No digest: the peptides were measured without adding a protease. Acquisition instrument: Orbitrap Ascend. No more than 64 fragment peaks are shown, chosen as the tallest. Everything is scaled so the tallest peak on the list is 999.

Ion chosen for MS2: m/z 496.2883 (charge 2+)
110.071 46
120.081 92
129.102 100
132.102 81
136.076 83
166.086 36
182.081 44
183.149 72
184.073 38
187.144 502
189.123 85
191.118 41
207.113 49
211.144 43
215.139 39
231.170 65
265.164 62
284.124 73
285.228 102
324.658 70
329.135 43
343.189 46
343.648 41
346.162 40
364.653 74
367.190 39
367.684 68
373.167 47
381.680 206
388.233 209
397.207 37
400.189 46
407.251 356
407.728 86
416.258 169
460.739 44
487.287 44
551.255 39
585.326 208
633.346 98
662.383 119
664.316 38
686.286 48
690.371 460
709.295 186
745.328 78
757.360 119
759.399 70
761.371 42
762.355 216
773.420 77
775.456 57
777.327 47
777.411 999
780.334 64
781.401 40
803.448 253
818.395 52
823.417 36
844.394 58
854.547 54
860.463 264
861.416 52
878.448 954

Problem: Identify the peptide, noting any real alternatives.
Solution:
* RLHPEGLGL | 99%

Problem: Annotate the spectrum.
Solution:
110.071  immonium H
132.102  y1
189.123  y2
284.124  PEG internal
397.207  PEGL internal
407.251  b3
487.287  prec-18^2
585.326  y6
633.346  b5
690.371  b6
775.456  a7
803.448  b7
860.463  b8

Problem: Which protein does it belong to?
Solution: Harmonin (USH1C, Q9Y6N9), residues 92 to 100.

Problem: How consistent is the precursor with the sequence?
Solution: A theoretical m/z of 496.2878 puts the error at +1.0 ppm.